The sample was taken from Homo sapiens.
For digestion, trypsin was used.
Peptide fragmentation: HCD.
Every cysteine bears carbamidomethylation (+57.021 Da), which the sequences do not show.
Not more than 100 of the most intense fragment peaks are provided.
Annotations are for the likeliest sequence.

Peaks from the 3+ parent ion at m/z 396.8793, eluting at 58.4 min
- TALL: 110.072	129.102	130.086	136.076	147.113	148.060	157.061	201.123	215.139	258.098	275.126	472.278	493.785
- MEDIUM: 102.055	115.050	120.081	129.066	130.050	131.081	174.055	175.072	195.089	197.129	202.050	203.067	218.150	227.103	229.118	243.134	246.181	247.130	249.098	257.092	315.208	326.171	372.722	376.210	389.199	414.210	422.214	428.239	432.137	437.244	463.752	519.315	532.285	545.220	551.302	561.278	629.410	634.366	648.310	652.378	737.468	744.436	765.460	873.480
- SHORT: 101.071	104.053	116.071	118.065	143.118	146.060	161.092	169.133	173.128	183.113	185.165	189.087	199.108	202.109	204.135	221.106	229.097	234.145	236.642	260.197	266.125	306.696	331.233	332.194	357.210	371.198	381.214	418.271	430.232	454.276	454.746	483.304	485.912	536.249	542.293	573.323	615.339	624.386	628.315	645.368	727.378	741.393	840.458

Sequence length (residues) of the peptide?
It has 10 residues.

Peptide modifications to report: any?
Modifications to report: none.

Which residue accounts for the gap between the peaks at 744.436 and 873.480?
Gap of 129.044 observed, consistent with residue mass 129.043 for glutamate (E).

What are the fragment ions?
147.113 is y1, 246.181 is y2, 173.128 is y3(2+), 629.410 is y5, 315.208 is y5(2+), 744.436 is y6, 372.722 is y6(2+), 873.480 is y7, 437.244 is y7(2+), 493.785 is y8(2+), 551.302 is y9(2+), 203.067 is b2, 129.102 is y1-H2O, 130.086 is y1-NH3, 306.696 is y5-NH3(2+), 428.239 is y7-H2O(2+), 542.293 is y9-H2O(2+), 175.072 is a2, 483.304 is internal-QRVV, 101.071 is imm. Q, 102.055 is imm. E

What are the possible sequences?
SDLEDQRVVK
Match confidence: secure

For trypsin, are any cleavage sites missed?
1 found, after R7.

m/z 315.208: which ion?
The annotation at m/z 315.208 is y5(2+), which stands for the last 5 residues (QRVVK), charge 2+.